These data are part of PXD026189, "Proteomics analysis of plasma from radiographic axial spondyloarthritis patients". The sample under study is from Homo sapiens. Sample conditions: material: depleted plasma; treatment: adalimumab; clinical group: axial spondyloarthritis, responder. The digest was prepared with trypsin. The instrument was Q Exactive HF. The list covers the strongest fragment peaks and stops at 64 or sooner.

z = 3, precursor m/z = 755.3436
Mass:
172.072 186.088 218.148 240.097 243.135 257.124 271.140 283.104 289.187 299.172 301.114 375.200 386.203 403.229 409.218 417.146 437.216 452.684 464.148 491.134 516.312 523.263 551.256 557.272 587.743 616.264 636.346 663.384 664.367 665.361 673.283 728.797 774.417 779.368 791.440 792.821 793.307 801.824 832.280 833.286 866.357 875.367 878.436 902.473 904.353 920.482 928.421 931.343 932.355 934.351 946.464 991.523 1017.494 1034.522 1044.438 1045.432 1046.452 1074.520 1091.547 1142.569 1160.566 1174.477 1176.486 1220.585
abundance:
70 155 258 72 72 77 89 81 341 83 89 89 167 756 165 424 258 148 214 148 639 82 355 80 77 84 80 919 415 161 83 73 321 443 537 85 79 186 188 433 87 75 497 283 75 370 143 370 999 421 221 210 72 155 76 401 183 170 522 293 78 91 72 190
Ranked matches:
  LGEHNIDVLEGNEQFINAAK with an iron(III) ion in place of three protons (+52.911 Da) (unlocalised)	good, 90%
From protein: Trypsin (P00761)
Position in protein: 58-77
Measured neutral mass: 2263.009 Da
Fragment assignments: 663.38 = y6, 403.23 = y4, 516.31 = y5, 791.44 = y7, 1091.55 = y10, 920.48 = y8, 931.34 = b8, 551.26 = b5, 289.19 = y3, 774.42 = y7-NH3, 902.47 = y8-H2O, 218.15 = y2, 437.22 = b4, 1220.59 = y11, 832.28 = b7, 1074.52 = y10-NH3, 386.20 = y4-NH3, 409.22 = a4, 1034.52 = y9, 186.09 = int. NA, 301.11 = int. EGN, 375.20 = int. FIN, 866.36 = b15-NH3^2, 792.82 = b14-NH3^2, 299.17 = int. INA, 523.26 = a5, 283.10 = int. EGN-H2O, 257.12 = int. NAA, 1044.44 = b9, 1017.49 = y9-NH3, 243.14 = int. LE, 172.07 = int. GN